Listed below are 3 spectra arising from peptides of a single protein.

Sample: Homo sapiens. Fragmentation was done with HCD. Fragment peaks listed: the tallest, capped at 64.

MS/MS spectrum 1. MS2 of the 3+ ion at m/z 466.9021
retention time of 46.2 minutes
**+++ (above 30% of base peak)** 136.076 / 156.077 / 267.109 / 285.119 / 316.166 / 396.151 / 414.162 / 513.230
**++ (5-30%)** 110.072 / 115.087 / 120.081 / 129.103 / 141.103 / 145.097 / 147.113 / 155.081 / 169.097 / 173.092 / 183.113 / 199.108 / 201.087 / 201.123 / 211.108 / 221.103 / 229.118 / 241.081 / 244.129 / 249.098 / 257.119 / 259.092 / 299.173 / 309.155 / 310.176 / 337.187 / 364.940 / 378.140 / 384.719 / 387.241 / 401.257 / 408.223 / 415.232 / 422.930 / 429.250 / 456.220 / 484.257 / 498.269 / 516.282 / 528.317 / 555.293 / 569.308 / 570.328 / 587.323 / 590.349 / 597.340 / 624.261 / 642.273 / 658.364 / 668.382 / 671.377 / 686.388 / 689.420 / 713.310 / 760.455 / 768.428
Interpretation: VPAFLSAAEVEEH
Conf.: 99%
Fragment assignments:
110.072: H immonium
120.081: F immonium
141.103: internal PA-CO
156.077: y1
169.097: internal PA
173.092: internal AE-CO
183.113: internal LS-H2O
201.087: internal AE
201.123: internal LS
211.108: internal EV-H2O
229.118: internal EV
241.081: internal EE-H2O
257.119: y4²⁺
259.092: internal EE
267.109: y2-H2O
285.119: y2
316.166: internal PAF
387.241: a4
396.151: y3-H2O
414.162: y3
415.232: b4
429.250: internal PAFL
513.230: y4
516.282: internal PAFLS
528.317: b5
587.323: internal PAFLSA
597.340: b6-H2O
624.261: y5-H2O
642.273: y5
668.382: b7-H2O
686.388: b7
713.310: y6

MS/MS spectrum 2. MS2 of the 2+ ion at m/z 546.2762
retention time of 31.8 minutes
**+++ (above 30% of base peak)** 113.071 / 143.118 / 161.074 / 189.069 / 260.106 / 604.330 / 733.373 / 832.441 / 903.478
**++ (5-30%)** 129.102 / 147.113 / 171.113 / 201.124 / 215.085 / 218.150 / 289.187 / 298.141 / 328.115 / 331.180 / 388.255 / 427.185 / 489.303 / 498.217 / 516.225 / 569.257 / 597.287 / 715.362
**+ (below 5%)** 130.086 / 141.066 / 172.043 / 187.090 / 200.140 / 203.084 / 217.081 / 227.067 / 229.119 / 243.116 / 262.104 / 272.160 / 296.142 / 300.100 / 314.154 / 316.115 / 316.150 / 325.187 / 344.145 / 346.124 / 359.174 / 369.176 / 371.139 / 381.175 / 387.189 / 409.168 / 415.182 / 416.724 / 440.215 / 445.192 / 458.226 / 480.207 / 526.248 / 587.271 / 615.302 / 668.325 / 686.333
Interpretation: GMAVEDTVAAK
Conf.: 99%
Fragment assignments:
129.102: y1-H2O
130.086: y1-NH3
143.118: internal AV-CO
147.113: y1
161.074: a2
171.113: internal AV
189.069: b2
200.140: y2-H2O
201.124: y2-NH3
203.084: internal MA
217.081: internal DT
218.150: y2
229.119: internal VE
260.106: b3
272.160: y3-NH3
289.187: y3
298.141: internal DTV-H2O
316.150: internal DTV
328.115: internal EDT-H2O
331.180: a4
344.145: internal VED
346.124: internal EDT
359.174: b4
387.189: internal DTVA
388.255: y4
415.182: internal AVED
416.724: y8²⁺
445.192: internal VEDT
489.303: y5
604.330: y6
715.362: y7-H2O
733.373: y7
832.441: y8
903.478: y9

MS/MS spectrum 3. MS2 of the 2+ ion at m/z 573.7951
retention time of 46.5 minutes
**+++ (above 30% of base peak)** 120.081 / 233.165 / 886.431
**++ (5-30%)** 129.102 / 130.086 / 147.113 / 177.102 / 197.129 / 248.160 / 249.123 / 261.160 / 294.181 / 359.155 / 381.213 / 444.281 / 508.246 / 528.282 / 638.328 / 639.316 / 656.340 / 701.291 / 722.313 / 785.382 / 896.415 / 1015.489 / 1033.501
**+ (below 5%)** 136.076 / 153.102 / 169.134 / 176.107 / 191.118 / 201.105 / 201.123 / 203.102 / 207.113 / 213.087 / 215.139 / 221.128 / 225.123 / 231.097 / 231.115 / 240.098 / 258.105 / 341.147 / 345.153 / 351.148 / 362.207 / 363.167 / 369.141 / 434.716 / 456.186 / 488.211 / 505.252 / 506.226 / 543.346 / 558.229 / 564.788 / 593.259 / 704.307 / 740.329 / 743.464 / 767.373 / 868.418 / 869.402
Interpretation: IFTEQFSFK
Conf.: 99%
Fragment assignments:
120.081: F immonium
129.102: y1-H2O
130.086: y1-NH3
147.113: y1
203.102: internal TE-CO
213.087: internal TE-H2O
221.128: internal FT-CO
231.097: internal TE
233.165: a2
249.123: internal FT
261.160: b2
294.181: y2
341.147: internal TEQ-H2O
345.153: internal QFS-H2O
359.155: internal TEQ
362.207: b3
363.167: internal QFS
381.213: y3
434.716: y7-H2O²⁺
506.226: internal FTEQ
508.246: y8-H2O²⁺
528.282: y4
564.788: precursor-H2O²⁺
638.328: y5-H2O
639.316: y5-NH3
656.340: y5
767.373: y6-H2O
785.382: y6
868.418: y7-H2O
869.402: y7-NH3
886.431: y7
1015.489: y8-H2O
1033.501: y8

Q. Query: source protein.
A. Ketimine reductase mu-crystallin (CRYM, Q14894).

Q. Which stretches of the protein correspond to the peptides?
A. VPAFLSAAEVEEH (4-16), IFTEQFSFK (154-162), GMAVEDTVAAK (294-304).

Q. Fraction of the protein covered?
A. In residues: 33 of 314, or 11%.